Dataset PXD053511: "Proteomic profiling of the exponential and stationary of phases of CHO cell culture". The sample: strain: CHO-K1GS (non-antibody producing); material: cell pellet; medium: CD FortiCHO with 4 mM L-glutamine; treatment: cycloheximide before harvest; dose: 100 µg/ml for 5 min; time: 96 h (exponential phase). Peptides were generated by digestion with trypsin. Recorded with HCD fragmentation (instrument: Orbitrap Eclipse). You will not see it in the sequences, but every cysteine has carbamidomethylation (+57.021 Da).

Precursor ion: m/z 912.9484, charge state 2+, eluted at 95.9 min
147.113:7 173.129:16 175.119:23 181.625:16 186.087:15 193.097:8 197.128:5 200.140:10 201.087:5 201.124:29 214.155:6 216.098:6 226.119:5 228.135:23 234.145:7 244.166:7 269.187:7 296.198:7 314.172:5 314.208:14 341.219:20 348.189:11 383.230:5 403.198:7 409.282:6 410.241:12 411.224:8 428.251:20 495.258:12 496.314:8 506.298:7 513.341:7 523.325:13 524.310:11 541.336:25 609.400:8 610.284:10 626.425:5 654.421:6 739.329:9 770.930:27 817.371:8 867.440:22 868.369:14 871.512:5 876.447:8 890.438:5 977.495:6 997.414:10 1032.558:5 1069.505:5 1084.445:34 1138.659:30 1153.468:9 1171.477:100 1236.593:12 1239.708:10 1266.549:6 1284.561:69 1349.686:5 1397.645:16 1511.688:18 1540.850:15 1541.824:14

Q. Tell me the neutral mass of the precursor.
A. Taking the proton mass 1.00728 off the m/z and then multiplying by 2 gives 1823.882 Da.

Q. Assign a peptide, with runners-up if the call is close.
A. SLLNLLSSEEEDFNSK
Confidence: high, 99%
Lower-ranked matches: nothing close

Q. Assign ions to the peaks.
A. y1 147.113, a2 173.129, LN-CO internal 200.140, b2 201.124, LN internal 228.135, y2 234.145, b3-H2O 296.198, b3 314.208, LLN internal 341.219, y3 348.189, b4-H2O 410.241, b4-NH3 411.224, b4 428.251, y4 495.258, a5 513.341, b5-H2O 523.325, b5-NH3 524.310, b5 541.336, y5 610.284, a6 626.425, b6 654.421, y6 739.329, y7 868.369, y8 997.414, y9 1084.445, y10-H2O 1153.468, y10 1171.477, y11-H2O 1266.549, y11 1284.561, y12 1397.645, y13 1511.688